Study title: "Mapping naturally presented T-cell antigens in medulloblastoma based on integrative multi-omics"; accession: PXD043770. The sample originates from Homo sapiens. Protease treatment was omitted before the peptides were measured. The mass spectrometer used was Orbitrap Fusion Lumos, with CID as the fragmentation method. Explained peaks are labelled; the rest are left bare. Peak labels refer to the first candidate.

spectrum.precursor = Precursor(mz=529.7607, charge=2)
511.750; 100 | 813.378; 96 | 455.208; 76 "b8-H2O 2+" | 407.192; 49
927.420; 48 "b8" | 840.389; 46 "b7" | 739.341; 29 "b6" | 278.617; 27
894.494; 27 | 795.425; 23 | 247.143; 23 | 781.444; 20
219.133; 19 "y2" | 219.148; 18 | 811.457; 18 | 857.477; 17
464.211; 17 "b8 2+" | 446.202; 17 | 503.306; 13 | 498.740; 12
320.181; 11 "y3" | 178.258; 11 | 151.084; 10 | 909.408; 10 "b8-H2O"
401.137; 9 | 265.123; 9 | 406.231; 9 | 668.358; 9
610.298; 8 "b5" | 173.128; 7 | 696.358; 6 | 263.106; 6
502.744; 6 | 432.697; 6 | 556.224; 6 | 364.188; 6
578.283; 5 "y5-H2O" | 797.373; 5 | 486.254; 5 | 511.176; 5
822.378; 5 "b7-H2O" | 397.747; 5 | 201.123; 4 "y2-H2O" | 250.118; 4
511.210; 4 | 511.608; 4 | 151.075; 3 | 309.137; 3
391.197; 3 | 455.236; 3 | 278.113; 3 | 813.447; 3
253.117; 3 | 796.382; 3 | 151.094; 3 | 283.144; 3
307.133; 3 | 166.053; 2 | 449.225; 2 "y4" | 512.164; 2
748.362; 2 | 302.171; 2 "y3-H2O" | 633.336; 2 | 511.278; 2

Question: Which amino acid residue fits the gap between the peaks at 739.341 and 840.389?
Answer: The interval measures 101.048 and matches threonine (T), residue mass 101.048.

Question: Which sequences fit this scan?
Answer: HPIDFETSL - confident, 99%

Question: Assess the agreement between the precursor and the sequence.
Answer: -1.1 ppm, based on a calculated m/z of 529.7613.

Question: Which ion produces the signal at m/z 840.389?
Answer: The signal at m/z 840.389 is annotated b7: the first 7 residues (HPIDFET), charge 1+.